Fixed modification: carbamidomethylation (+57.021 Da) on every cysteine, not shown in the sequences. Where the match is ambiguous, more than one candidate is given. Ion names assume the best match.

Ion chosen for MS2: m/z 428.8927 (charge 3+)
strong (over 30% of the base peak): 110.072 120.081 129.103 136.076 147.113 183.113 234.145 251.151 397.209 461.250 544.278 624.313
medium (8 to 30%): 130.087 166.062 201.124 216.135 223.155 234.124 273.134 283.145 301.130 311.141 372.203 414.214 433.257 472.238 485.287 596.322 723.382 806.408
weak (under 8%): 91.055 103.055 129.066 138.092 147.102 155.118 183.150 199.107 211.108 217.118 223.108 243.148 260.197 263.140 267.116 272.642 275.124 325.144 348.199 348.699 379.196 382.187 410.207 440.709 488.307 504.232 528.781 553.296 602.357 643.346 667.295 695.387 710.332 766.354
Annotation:
| m/z | ion |
|---|---|
| 147.113 | y(1) +K |
| 234.145 | y(2) +S |
| 397.209 | y(3) +Y |
| 199.107 | y(3)^2+ |
| 544.278 | y(4) +F |
| 272.642 | y(4)^2+ |
| 643.346 | y(5) +V |
| 806.408 | y(6) +Y |
| 472.238 | y(7)^2+ +H |
| 528.781 | y(8)^2+ +I |
| 129.103 | y(1)-H2O |
| 130.087 | y(1)-NH3 |
| 216.135 | y(2)-H2O |
| 217.118 | y(2)-NH3 |
| 379.196 | y(3)-H2O |
| 211.108 | b(2)-H2O |
| 461.250 | b(4)-H2O |
| 624.313 | b(5)-H2O |
| 723.382 | b(6)-H2O |
| 201.124 | a(2) |
| 223.155 | internal IH-CO |
| 251.151 | internal IH |
| 263.140 | internal YV |
| 273.134 | internal HY-CO |
| 283.145 | internal FY-CO |
| 301.130 | internal HY |
| 311.141 | internal FY |
| 410.207 | internal YVF |
| 414.214 | internal IHY |
| 110.072 | imm(H) |
| 120.081 | imm(F) |
| 136.076 | imm(Y) |
Rank 1: EVIHYVFYSK
How sure: 99%
Mods: none | Mass error: +1.0 ppm | Share of listed intensity explained: 76% | Cleavages seen: 8 of 9 | Measured neutral mass: 1283.656 Da | Residues whose order the peaks leave open: E1-V2

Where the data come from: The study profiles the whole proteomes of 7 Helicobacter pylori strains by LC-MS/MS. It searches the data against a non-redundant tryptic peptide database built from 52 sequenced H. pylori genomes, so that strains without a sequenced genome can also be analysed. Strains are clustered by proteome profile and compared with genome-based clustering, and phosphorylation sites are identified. Experimental condition: organism: Helicobacter pylori. Digested with trypsin.